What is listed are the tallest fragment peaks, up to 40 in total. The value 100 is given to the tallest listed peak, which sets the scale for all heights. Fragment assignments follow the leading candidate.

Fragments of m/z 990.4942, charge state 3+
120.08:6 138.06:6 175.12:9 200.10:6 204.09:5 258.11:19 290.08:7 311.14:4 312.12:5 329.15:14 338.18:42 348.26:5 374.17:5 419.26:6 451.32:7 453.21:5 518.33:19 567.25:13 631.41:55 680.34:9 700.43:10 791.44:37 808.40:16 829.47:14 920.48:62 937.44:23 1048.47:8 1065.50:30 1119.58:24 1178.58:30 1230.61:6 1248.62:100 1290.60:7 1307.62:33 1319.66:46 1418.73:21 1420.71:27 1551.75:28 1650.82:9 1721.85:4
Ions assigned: 175.12 -> y1; 338.18 -> y2; 453.21 -> y3; 567.25 -> y4; 680.34 -> y5; 808.40 -> y6; 937.44 -> y7; 1065.50 -> y8; 1178.58 -> y9; 1307.62 -> y10; 1420.71 -> y11; 1551.75 -> y12; 1650.82 -> y13; 1721.85 -> y14; 419.26 -> b1; 518.33 -> b2; 631.41 -> b3; 791.44 -> b4; 920.48 -> b5; 1119.58 -> b7; 1248.62 -> b8; 1319.66 -> b9; 1418.73 -> b10; 1048.47 -> y8-NH3; 1290.60 -> y10-NH3; 1230.61 -> b8-H2O; 200.10 -> internal-AQ; 258.11 -> internal-QE; 290.08 -> internal-C(+57.02)E; 311.14 -> internal-EAQ-H2O; 329.15 -> internal-EAQ; 374.17 -> internal-MLE
Leading candidate: (+304.21)-NVLC(+57.02)EAQEAVMLEIQEQINDYR
Est. probability: 99%
Alternative assignments: -
Calculated monoisotopic mass: 2968.4595 Da; Share of listed intensity explained: 93%; Cleavages seen: 20 of 21; Neutral mass: 2968.461 Da; Order taken from the database: A6-Q7

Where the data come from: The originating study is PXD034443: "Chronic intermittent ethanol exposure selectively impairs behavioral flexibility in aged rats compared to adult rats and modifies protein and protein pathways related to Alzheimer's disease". The sample derives from Rattus norvegicus. Digestion enzyme: trypsin. MS instrument: Q Exactive HF.